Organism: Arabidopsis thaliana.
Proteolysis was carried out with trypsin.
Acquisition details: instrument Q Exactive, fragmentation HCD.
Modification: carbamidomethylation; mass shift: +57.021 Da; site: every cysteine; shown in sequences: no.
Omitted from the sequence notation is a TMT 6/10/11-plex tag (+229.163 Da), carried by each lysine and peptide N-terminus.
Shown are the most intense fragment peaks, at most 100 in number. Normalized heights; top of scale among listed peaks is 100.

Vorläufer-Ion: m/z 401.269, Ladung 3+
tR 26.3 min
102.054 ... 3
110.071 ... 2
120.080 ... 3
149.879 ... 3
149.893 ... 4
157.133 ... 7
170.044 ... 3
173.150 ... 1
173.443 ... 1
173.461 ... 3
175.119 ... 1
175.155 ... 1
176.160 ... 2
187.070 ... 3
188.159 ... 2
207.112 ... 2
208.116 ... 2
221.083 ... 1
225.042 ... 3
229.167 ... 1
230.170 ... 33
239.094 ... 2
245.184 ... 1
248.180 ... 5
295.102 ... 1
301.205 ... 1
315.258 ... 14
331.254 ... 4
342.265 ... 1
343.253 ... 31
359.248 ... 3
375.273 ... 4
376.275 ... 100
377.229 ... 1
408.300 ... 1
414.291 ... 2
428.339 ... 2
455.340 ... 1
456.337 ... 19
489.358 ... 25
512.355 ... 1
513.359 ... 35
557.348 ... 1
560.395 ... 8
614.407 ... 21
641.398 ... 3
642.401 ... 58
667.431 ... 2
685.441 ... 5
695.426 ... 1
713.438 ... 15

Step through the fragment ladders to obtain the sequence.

The precursor at m/z 401.269, charge 3+, has a neutral mass of 1200.785 Da.

Series: y; read from: C-terminus; start: water plus a proton (19.018):
y1 376.275: +357.257 = K(+229.16)
y2 489.358: +113.083 = L/I
y3 560.395: +71.037 = A
Difference between MH+ and the last y ion: 641.40 = residues left unassigned

From the N-terminus, the b series, with one proton (1.007) as its origin:
b1 343.253: +342.246 = L/I with the terminal +229.16
b2 456.337: +113.084 = L/I
b3 513.359: +57.022 = G
b4 642.401: +129.042 = E
b5 713.438: +71.037 = A
Gap from the last b ion to MH+ - H2O: 470.34 = a gap that could be K(+229.16) + L/I

Calculated mass 1200.785 Da; matched peptide ILGEAIK. The ladders do not distinguish L from I.

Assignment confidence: 95%
Fragment annotation: 102.054 -> imm(E), 187.070 -> internal GE, 230.170 -> cleaved tag, 245.184 -> y2++, 315.258 -> a1, 343.253 -> b1, 359.248 -> y1-NH3, 376.275 -> y1, 428.339 -> a2, 456.337 -> b2, 489.358 -> y2, 513.359 -> b3, 560.395 -> y3, 614.407 -> a4, 642.401 -> b4, 685.441 -> a5, 695.426 -> b5-H2O, 713.438 -> b5